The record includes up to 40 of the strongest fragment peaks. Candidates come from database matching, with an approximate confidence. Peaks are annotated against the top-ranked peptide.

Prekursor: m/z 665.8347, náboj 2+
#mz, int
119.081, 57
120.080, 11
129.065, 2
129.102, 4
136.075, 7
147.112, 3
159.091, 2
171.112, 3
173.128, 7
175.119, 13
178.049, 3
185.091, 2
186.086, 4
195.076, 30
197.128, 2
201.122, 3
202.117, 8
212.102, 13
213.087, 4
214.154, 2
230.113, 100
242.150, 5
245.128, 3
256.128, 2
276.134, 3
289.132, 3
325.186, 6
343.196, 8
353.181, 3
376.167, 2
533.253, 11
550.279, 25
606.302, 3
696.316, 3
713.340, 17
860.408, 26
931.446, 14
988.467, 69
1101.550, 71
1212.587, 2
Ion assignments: 175.119 (y1 +R); 550.279 (y4 +PFM); 713.340 (y5 +Y); 860.408 (y6 +F); 931.446 (y7 +A); 988.467 (y8 +G); 1101.550 (y9 +L); 230.113 (b2 +TQ); 343.196 (b3 +L); 289.132 (y2-NH3); 533.253 (y4-NH3); 696.316 (y5-NH3); 1212.587 (y10-NH3); 212.102 (b2-H2O); 213.087 (b2-NH3); 325.186 (b3-H2O); 202.117 (a2); 129.065 (internal GA); 171.112 (internal LG); 214.154 (internal QL-CO); 242.150 (internal QL); 245.128 (internal PF); 276.134 (internal GAF); 376.167 (internal PFM); 120.080 (imm F); 136.075 (imm Y)
First choice: TQLGAFYPFMR
Match confidence: very strong, 99%
Other possibilities: -
Molecular formula: C63H91N15O15S
Precursor mass error: +0.7 ppm
Matched intensity: 78%
Backbone bonds with an ion: 7 of 10
Source protein: Lysosomal alpha-glucosidase (GAA, P10253)
Precursor neutral mass: 1329.655 Da
Order not shown by the fragments: T1-Q2, P8-M10

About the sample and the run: Material from Homo sapiens was analysed. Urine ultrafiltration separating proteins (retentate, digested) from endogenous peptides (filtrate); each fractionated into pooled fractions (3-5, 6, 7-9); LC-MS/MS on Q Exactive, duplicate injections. Recorded for this sample: material: urine; clinical group: healthy; extract: protein fraction (ultrafiltration retentate, digested); fraction: fraction 6; method: LC-MS/MS, Q Exactive. The experiment used HCD for fragmentation.